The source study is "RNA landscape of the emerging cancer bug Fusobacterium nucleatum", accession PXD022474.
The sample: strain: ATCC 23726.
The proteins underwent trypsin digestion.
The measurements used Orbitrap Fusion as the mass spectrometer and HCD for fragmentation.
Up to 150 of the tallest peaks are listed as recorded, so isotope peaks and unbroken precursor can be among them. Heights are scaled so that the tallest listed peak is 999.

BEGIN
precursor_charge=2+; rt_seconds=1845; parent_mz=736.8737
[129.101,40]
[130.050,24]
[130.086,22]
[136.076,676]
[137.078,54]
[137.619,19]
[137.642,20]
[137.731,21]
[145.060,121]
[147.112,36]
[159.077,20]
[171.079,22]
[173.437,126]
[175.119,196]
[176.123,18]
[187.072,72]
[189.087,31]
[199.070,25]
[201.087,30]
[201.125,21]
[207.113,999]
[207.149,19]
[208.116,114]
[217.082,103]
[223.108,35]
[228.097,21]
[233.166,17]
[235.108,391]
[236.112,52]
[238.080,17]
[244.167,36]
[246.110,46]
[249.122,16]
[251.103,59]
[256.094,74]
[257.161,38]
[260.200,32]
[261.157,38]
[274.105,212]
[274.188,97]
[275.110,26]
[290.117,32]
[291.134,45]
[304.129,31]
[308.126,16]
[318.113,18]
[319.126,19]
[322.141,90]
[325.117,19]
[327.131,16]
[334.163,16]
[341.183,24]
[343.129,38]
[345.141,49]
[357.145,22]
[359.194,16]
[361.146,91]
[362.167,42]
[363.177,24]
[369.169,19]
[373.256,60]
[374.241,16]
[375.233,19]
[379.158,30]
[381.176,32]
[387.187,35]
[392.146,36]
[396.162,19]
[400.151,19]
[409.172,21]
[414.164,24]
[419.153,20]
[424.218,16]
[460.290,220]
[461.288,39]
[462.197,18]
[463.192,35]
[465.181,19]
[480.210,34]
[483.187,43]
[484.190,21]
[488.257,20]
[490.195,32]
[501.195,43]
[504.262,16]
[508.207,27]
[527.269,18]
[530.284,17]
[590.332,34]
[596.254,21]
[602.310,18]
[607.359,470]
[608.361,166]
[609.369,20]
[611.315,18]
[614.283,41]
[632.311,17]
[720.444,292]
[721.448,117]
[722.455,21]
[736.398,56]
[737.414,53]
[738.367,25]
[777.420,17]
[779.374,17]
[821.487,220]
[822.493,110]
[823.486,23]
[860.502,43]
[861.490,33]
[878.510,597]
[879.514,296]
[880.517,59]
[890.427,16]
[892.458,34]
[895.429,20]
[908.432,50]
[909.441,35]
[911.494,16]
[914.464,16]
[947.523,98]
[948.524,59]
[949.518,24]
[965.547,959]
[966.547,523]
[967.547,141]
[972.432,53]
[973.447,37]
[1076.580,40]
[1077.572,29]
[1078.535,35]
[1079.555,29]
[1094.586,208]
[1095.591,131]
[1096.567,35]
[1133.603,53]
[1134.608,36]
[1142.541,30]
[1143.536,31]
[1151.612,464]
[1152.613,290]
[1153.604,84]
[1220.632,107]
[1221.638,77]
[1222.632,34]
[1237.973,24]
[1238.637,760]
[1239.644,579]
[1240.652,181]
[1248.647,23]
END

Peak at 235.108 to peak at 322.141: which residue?
Between the peaks lies a gap of 87.033, matching serine (S), for which the residue mass is 87.032.

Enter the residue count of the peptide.
A total of 14 residues.

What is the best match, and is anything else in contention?
AYSGESGTIFSVVR
Confidence: 0.99

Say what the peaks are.
136.076 (imm(Y)), 137.078 (imm(Y) 13C), 145.060 (SG internal), 159.077 (GT internal), 175.119 (y1), 176.123 (y1 13C), 187.072 (GE internal), 189.087 (ES-28 internal), 199.070 (ES-18 internal), 207.113 (a2), 208.116 (a2 13C), 217.082 (ES internal), 223.108 (YS-28 internal), 228.097 (SGT-18 internal), 235.108 (b2), 236.112 (b2 13C), 246.110 (SGT internal), 251.103 (YS internal), 256.094 (SGE-18 internal), 257.161 (y2-17), 274.105 (SGE internal), 274.188 (y2), 275.110 (SGE internal 13C), 304.129 (b3-18), 308.126 (YSG internal), 322.141 (b3), 359.194 (SGTI internal), 361.146 (b4-18), 373.256 (y3), 379.158 (b4), 460.290 (y4), 480.210 (a5), 490.195 (b5-18), 508.207 (b5), 590.332 (y5-17), 607.359 (y5), 608.361 (y5 13C), 609.369 (y5 13C2), 611.315 (y12-17(2+)), 720.444 (y6), 721.448 (y6 13C), 722.455 (y6 13C2), 821.487 (y7), 822.493 (y7 13C), 860.502 (y8-18), 861.490 (y8-17), 878.510 (y8), 879.514 (y8 13C), 880.517 (y8 13C2), 947.523 (y9-18), 948.524 (y9-18 13C), 965.547 (y9), 966.547 (y9 13C), 967.547 (y9 13C2), 1076.580 (y10-18), 1094.586 (y10), 1095.591 (y10 13C), 1133.603 (y11-18), 1134.608 (y11-18 13C), 1151.612 (y11), 1152.613 (y11 13C), 1220.632 (y12-18), 1221.638 (y12-18 13C), 1222.632 (y12-18 13C2), 1238.637 (y12), 1239.644 (y12 13C), 1240.652 (y12 13C2)

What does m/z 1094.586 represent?
m/z 1094.586 = y10; the last 10 residues (ESGTIFSVVR), charge 1+.

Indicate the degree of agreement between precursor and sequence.
Since the calculated m/z is 736.8726, the error works out to +1.5 ppm.

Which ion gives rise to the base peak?
mz=207.113; ion=a2; description=the first 2 residues (AY), charge 1+, minus CO